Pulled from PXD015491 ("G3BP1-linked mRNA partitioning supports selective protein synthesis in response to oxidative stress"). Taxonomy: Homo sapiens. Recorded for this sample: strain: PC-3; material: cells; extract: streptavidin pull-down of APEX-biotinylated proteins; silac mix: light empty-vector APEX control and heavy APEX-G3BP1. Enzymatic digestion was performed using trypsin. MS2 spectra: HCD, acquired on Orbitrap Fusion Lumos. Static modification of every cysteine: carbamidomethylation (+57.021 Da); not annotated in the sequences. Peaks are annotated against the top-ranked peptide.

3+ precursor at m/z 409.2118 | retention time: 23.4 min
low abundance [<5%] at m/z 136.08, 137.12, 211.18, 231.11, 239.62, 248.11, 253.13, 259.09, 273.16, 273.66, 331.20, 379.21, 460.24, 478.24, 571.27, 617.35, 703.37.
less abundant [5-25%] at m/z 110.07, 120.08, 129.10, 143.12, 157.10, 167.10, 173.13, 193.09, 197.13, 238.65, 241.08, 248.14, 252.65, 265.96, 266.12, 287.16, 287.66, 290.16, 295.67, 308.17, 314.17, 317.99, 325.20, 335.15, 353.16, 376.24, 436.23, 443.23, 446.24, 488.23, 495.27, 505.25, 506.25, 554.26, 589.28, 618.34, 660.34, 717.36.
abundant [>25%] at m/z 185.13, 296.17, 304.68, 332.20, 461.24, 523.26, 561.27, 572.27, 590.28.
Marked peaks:
y5: 523.26
b5: 590.28
b6: 703.37
b5-18: 572.27
internal LYPS: 461.24
Y immonium: 136.08
Leading candidate: ELYPSLGAGYR, 0.35